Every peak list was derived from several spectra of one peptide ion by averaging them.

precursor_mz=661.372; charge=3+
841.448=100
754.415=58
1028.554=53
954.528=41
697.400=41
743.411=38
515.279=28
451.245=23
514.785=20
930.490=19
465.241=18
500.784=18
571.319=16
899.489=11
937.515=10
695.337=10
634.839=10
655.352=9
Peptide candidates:
1) VLRPGGYWVLSGPPIGWK	0.90
Formula: C97H144N24O21
Theoretical neutral mass: 1981.0938 Da
Share of listed intensity explained: 72%
Backbone bonds with an ion: 5 of 17
Order not fixed by the main ion series: V1-Y7, W8-V9, P13-K18
Marked peaks:
841.448=100 [y8]
754.415=58 [y7]
1028.554=53 [b9]
954.528=41 [y9]
697.400=41 [y6]
743.411=38 [b7]
515.279=28 [?]
451.245=23 [?]
514.785=20 [b9++]
930.490=19 [?]
465.241=18 [?]
500.784=18 [?]
571.319=16 [b10++]
899.489=11 [?]
937.515=10 [?]
695.337=10 [?]
634.839=10 [b12-NH3++]
655.352=9 [?]

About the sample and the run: The sample is from Zea mays. The experiment used CID for fragmentation.